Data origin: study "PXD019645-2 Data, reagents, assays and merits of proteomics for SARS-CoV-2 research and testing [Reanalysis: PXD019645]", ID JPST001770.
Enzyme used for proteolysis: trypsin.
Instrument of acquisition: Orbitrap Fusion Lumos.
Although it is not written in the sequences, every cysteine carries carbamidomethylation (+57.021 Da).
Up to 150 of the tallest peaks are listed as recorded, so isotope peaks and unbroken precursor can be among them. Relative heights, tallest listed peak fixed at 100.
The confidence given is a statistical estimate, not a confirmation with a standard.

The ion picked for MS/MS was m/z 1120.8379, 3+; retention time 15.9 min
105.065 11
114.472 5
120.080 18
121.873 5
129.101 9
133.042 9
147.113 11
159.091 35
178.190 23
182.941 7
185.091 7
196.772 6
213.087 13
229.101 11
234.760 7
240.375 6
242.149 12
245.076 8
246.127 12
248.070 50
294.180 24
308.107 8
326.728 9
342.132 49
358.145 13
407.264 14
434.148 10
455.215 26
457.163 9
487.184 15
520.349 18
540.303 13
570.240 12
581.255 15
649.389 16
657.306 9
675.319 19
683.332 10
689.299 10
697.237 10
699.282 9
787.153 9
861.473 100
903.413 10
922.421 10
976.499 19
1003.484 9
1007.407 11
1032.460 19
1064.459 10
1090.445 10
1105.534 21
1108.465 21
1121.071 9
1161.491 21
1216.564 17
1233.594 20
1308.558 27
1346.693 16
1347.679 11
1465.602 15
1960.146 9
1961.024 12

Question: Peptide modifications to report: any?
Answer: No reportable modification.

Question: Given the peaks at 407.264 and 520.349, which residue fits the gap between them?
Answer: The spacing of 113.085 matches leucine or isoleucine (L/I), whose residue mass is 113.084.

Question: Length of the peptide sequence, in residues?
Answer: It has 27 residues.

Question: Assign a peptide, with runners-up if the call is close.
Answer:
1. SCWPPNHQTPMEEFCIIQEDPDELLFK (confident, 99%)

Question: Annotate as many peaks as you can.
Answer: 147.11 [y1]; 294.18 [y2]; 407.26 [y3]; 520.35 [y4]; 649.39 [y5]; 861.47 [y7]; 976.50 [y8]; 1105.53 [y9]; 1233.59 [y10]; 1346.69 [y11]; 248.07 [b2]; 434.15 [b3]; 1007.41 [b8]; 1108.47 [b9]; 1465.60 [b12]; 1064.46 [b17 2+]; 129.10 [y1-H2O]; 1216.56 [y10-NH3]; 1090.45 [b9-H2O]; 185.09 [int(DP-CO)]; 213.09 [int(DP)]; 229.10 [int(PM)]; 242.15 [int(IQ)]; 245.08 [int(ED)]; 308.11 [int(FC)]; 342.13 [int(EDP)]; 358.15 [int(PME)]; 455.22 [int(PDEL)]; 487.18 [int(PMEE)]; 675.32 [int(PPNHQT)]; 120.08 [Imm-F]; 133.04 [Imm-C(cam)]; 159.09 [Imm-W]

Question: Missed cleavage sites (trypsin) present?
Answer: None were missed.

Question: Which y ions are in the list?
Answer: y1, y2, y3, y4, y5, y7, y8, y9, y10 and y11.

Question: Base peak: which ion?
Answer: That peak, m/z 861.473, is y7: the last 7 residues (PDELLFK), charge 1+.

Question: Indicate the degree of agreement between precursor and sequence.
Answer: The m/z should be 1120.8385 in theory, so the error is -0.6 ppm.